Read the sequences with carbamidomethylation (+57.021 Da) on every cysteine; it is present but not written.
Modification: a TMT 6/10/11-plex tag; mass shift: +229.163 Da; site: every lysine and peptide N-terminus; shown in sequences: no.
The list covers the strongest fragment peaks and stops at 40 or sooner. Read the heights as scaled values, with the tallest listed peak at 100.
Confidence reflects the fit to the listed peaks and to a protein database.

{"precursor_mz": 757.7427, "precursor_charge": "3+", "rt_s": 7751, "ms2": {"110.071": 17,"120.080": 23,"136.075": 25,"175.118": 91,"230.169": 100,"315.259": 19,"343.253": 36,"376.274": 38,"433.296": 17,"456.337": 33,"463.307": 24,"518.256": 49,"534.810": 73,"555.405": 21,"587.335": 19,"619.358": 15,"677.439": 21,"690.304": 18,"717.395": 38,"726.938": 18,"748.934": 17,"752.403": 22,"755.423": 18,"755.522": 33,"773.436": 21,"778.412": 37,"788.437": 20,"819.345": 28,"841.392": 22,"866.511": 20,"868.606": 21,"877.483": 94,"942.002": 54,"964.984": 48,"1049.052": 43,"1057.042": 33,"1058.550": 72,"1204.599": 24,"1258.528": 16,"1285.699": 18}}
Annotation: 175.118 is y1, 518.256 is y4, 690.304 is y6, 819.345 is y7, 964.984 is y17 2+, 343.253 is b1, 456.337 is b2, 555.405 is b3, 755.522 is b5, 868.606 is b6, 726.938 is b11 2+, 877.483 is b14 2+, 942.002 is b15 2+, 1049.052 is b17 2+, 1258.528 is y11-NH3, 315.259 is a1, 230.169 is cleaved tag
Proposed sequence: ILVSLLQANRDEGDEVDR - confident
Modified residues: only the fixed ones
Formula: C93[13C]4H164N27[15N]O34
Calculated mass: 2270.2069 Da
Precursor mass error: -0.3 ppm

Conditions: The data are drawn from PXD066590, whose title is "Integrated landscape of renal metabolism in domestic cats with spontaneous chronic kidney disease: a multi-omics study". The sample material stems from Felis catus. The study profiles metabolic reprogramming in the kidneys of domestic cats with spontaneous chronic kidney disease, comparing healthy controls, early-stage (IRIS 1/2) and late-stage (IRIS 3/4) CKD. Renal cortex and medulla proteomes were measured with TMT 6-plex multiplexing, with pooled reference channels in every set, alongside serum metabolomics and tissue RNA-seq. Recorded for this sample: material: kidney medulla. Protein digestion was performed with trypsin. Instrument | Orbitrap Fusion Lumos.